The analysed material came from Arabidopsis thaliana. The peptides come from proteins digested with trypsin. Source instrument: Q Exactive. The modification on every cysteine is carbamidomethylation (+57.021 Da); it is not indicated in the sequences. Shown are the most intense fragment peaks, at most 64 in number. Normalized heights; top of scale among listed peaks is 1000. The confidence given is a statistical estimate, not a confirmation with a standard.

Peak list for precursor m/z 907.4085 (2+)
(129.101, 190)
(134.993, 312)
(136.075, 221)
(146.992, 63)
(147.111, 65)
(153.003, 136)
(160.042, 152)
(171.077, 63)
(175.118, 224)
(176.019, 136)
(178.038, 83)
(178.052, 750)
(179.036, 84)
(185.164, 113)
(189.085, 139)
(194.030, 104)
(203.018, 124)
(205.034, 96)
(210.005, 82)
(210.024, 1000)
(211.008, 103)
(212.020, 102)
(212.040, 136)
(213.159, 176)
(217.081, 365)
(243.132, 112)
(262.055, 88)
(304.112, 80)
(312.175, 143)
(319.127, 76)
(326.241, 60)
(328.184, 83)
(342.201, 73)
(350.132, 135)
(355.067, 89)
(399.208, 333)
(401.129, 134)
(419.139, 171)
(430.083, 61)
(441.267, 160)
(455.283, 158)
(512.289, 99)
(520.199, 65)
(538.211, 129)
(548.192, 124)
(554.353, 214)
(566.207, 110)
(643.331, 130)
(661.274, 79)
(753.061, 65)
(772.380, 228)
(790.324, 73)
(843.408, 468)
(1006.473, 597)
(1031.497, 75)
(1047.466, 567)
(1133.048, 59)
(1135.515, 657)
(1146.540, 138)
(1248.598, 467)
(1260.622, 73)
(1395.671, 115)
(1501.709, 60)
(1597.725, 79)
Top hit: SESDFLEYAEMISHR
Estimated confidence: 0.99
Runners-up: none in contention
Modified residues: none; Chemical formula: C78H116N20O28S; Calculated mass: 1812.7989 Da; Intensity explained: 46%
Interpreted peaks:
y9: 1135.515
y8: 1006.473
y7: 843.408
y10: 1248.598
b2: 217.081
y3: 399.208
y6: 772.380
y1: 175.118
immonium Y: 136.075
b4: 419.139
y2: 312.175
a2: 189.085
int. SDF: 350.132
b4-H2O: 401.129
y5: 643.331
a5: 538.211
b5-H2O: 548.192
y11: 1395.671
int. LE: 243.132
b5: 566.207
y4: 512.289
b3: 304.112
b6-H2O: 661.274
y13: 1597.725
b7-H2O: 790.324